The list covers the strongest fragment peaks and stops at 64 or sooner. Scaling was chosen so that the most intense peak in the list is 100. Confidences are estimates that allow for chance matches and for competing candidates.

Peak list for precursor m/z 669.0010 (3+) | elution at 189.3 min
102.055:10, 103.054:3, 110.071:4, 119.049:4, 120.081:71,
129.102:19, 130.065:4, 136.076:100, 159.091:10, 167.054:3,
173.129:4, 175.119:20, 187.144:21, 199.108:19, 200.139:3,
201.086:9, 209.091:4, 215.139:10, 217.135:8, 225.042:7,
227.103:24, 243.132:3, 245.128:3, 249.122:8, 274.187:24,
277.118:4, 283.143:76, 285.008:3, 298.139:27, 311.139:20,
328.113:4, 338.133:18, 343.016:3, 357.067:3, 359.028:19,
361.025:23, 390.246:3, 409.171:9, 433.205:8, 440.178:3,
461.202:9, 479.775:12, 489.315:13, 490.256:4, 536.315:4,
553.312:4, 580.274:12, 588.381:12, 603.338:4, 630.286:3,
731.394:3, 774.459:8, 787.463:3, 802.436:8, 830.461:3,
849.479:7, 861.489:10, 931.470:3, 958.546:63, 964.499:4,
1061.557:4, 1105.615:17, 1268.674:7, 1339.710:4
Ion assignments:
175.119 y1 +R
390.246 y3 +SK
489.315 y4 +V
588.381 y5 +V
774.459 y6 +W
861.489 y7 +S
958.546 y8 +P
479.775 y8^2
1105.615 y9 +F
553.312 y9^2
1268.674 y10 +Y
1339.710 y11 +A
311.139 b2 +YF
440.178 b3 +E
283.143 a2
199.108 EP-28 internal
201.086 EA internal
209.091 EP-18 internal
217.135 FP-28 internal
227.103 EP internal
245.128 FP internal
249.122 FE-28 internal
277.118 FE internal
298.139 PEA internal
461.202 PEAY internal
102.055 immonium E
120.081 immonium F
136.076 immonium Y
159.091 immonium W
Hits:
#1 YFEPEAYFPSWVVSKR (very strong, 99%)
Modifications: none
Precursor error: +1.5 ppm
Share of listed intensity explained: 69%
Bond coverage: 12 of 15
Protein: FERM domain-containing protein 6 (FRMD6, Q96NE9)
Residues: 176-191
Organism: Homo sapiens
Neutral mass: 2003.981 Da
Stretches of unproven order: Y1-F2, P4-E5, S14-K15

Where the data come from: The analysed material came from Homo sapiens. Sample conditions: material: primary fibroblasts; treatment: untreated control; extract: nuclear protein fraction; method: LC-MS/MS Q Exactive, data-dependent, label-free. Proteolytic enzyme: trypsin. Dissociation method: HCD.